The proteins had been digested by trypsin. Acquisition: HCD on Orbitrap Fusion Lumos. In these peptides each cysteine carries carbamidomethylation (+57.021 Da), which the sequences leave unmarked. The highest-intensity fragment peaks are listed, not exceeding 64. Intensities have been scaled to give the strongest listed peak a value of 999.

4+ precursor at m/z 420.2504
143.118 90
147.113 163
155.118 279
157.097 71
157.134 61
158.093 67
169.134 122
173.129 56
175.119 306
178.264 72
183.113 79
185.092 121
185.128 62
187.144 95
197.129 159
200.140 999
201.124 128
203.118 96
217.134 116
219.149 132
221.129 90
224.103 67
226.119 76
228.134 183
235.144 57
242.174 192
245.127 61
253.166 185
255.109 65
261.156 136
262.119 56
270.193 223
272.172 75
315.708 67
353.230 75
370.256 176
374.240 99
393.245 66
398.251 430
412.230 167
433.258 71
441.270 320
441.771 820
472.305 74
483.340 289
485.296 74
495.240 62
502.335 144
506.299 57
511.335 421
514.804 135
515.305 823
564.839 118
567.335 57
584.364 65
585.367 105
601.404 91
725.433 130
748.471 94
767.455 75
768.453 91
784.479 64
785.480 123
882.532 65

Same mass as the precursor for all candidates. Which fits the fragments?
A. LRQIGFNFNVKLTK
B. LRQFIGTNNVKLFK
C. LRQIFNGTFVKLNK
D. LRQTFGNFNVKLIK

Candidate C. Counting the matched b and y ions gives 4 for A, 5 for B, 9 for C and 4 for D.

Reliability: 99%
Fragment annotation: y1 (147.11) | b2-NH3 (253.17) | y2 (261.16) | b2 (270.19) | a3 (370.26) | y3 (374.24) | b3 (398.25) | a4 (483.34) | y4 (502.34) | b4 (511.34) | y5 (601.40) | y6 (748.47)